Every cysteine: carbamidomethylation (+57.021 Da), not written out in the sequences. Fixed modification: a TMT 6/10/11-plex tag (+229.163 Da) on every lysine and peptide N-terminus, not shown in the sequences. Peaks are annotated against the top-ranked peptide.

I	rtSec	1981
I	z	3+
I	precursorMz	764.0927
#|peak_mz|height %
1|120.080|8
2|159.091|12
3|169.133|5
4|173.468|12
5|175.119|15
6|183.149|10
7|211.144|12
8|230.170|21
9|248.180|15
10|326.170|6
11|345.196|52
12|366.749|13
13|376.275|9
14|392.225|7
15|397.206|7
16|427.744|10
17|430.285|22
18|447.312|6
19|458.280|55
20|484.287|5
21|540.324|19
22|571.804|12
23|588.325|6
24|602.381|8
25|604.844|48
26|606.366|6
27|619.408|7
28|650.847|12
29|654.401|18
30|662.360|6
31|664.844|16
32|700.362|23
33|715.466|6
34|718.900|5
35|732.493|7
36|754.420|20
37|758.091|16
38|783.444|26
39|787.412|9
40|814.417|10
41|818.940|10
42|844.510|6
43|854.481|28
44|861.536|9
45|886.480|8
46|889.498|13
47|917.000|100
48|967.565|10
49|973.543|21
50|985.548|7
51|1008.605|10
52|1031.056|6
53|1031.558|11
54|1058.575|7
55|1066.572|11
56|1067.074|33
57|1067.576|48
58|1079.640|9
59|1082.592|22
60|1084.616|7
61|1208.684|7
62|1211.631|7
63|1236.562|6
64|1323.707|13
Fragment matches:
| m/z | ion |
|---|---|
| 175.119 | y1 |
| 619.408 | y3 |
| 732.493 | y4 |
| 366.749 | y4 2+ |
| 861.536 | y5 |
| 1008.605 | y6 |
| 1079.640 | y7 |
| 540.324 | y7 2+ |
| 1208.684 | y8 |
| 604.844 | y8 2+ |
| 1323.707 | y9 |
| 662.360 | y9 2+ |
| 718.900 | y10 2+ |
| 754.420 | y11 2+ |
| 818.940 | y12 2+ |
| 917.000 | y14 2+ |
| 973.543 | y15 2+ |
| 345.196 | b1 |
| 458.280 | b2 |
| 654.401 | b4 |
| 783.444 | b5 |
| 854.481 | b6 |
| 967.565 | b7 |
| 1082.592 | b8 |
| 1211.631 | b9 |
| 1058.575 | b15 2+ |
| 602.381 | y3-NH3 |
| 715.466 | y4-NH3 |
| 844.510 | y5-NH3 |
| 430.285 | a2 |
| 758.091 | precursor-H2O 3+ |
| 183.149 | internal IP-CO |
| 211.144 | internal IP |
| 326.170 | internal PVE |
| 397.206 | internal PVEA |
| 120.080 | immonium F |
| 230.170 | intact tag |
Possible identities:
#1 DIPVEAIDEAFEISKR (0.99)
Formula: C97[13C]8H170N22[15N]2O32; Theoretical neutral mass: 2289.2622 Da; Mass error: -2.6 ppm; Intensity explained: 67%; Bond coverage: 13 of 15; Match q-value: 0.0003; Protein: Fe2OG dioxygenase domain-containing protein (CTHT_0064990, G0SG45); Location: 43-58; Taxon: Chaetomium thermophilum; Residues whose order the peaks leave open: P3-V4, S14-K15

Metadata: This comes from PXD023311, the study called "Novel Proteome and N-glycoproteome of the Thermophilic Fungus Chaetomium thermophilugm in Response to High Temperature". Sample from Thermochaetoides thermophila. The sample: strain: CGMCC 3.17990; material: mycelium; medium: CCM medium; time: 3 days growth; temperature: 30, 50 and 55 °C mixed in one TMT set; fraction: 12. Digestion enzyme: trypsin. The measurements used Q Exactive Plus as the mass spectrometer and HCD for fragmentation.